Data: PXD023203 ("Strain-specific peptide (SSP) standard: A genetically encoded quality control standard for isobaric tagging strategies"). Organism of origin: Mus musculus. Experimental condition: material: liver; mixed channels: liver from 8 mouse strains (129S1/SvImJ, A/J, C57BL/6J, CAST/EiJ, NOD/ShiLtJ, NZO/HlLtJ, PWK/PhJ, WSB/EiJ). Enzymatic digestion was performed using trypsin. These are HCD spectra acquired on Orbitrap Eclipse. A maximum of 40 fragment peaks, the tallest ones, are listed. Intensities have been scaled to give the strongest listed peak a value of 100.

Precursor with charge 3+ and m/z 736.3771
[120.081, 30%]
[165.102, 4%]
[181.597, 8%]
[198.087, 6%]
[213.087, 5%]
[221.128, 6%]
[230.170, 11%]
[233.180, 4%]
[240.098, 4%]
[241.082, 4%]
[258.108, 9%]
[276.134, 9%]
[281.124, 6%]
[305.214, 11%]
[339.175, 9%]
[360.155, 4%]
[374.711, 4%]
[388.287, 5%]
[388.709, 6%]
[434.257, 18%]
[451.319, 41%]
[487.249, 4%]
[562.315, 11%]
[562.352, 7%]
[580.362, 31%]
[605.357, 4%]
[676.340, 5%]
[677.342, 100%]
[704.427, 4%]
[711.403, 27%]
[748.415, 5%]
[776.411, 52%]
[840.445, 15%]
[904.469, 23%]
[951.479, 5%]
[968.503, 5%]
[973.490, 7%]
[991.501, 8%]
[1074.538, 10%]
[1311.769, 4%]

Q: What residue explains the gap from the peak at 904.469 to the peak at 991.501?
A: Delta = 87.032; match: serine (S) (residue mass 87.032).

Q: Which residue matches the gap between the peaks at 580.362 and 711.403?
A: The spacing of 131.041 matches methionine (M), whose residue mass is 131.040.

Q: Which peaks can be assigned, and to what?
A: 451.319 is y1, 580.362 is y2, 711.403 is y3, 840.445 is y4, 968.503 is y5, 434.257 is b1, 562.315 is b2, 677.342 is b3, 776.411 is b4, 904.469 is b5, 991.501 is b6, 562.352 is y2-H2O, 951.479 is y5-NH3, 973.490 is b6-H2O, 1074.538 is b7-H2O, 748.415 is a4, 240.098 is int(QE-H2O), 258.108 is int(QE), 276.134 is int(FQ), 120.081 is F immonium, 305.214 is whole tag

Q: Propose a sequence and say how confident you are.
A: (+304.21)-EQDVQSTFQEMEK(+304.21)
P(correct): 99%
Runners-up: none

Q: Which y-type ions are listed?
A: y1, y2, y3, y4 and y5.

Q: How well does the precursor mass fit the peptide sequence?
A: Since the calculated m/z is 736.3764, the error works out to +1.0 ppm.

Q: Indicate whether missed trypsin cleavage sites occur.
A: No site was missed.